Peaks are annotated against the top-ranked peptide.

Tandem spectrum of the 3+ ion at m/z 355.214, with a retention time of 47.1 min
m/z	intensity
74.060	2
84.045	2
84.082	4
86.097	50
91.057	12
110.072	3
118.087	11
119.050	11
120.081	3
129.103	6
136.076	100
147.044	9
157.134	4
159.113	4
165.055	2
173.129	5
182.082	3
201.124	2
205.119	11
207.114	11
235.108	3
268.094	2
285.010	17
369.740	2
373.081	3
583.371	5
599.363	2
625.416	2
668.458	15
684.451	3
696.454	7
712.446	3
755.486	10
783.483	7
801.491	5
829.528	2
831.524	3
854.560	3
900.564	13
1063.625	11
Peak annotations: y1 118.087 | y2 205.119 | y7 829.528 | y8 900.564 | b2 235.108 | a2 207.114 | precursor 1063.625 | IS-CO internal 173.129 | IS internal 201.124 | imm K-NH3 84.082 | imm L/I 86.097 | imm Y 136.076
Suggested sequence: YALRKNISV (confidence 95%)
Elemental formula: C48H82N14O13 | Matched intensity: 59% | Backbone bonds with an ion: 4 of 8 | Source protein: Methionine synthase (MTR, Q99707) | Organism: Homo sapiens | Order not shown by the fragments: L3-I7

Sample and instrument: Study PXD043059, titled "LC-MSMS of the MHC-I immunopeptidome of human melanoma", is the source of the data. Species of origin: Homo sapiens. Experimental condition: extract: MHC class I immunoprecipitated peptides. The peptides were not produced by a protease digestion step. The peptides were measured on orbitrap.